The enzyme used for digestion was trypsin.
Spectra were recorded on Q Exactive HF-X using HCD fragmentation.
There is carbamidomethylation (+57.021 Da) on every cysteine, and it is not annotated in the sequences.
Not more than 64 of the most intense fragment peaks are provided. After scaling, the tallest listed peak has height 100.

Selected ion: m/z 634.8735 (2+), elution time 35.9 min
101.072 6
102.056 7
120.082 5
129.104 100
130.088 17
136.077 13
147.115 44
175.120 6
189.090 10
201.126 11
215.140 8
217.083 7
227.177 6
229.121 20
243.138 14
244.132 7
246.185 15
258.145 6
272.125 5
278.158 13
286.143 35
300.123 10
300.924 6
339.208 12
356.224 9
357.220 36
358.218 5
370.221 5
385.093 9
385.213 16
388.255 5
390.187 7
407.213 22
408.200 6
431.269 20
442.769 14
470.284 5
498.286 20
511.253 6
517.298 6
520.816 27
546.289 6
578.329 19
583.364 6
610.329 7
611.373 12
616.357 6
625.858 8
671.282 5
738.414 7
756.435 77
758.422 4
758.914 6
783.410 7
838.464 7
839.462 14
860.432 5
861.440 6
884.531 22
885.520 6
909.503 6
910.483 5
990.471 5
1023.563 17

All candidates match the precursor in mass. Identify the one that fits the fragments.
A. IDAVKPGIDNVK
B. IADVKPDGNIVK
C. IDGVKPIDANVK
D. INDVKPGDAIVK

Which one? C, IDGVKPIDANVK.

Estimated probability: 99%
Explained peaks:
147.115,y1 +K
246.185,y2 +V
431.269,y4 +AN
546.289,y5 +D
756.435,y7 +PI
884.531,y8 +K
442.769,y8++
520.816,y10++ +GV
578.329,y11++ +D
229.121,b2 +ID
286.143,b3 +G
385.213,b4 +V
1023.563,b10
129.104,y1-H2O
130.088,y1-NH3
201.126,a2
258.145,a3
357.220,a4
272.125,internal DGV
610.329,internal PIDANV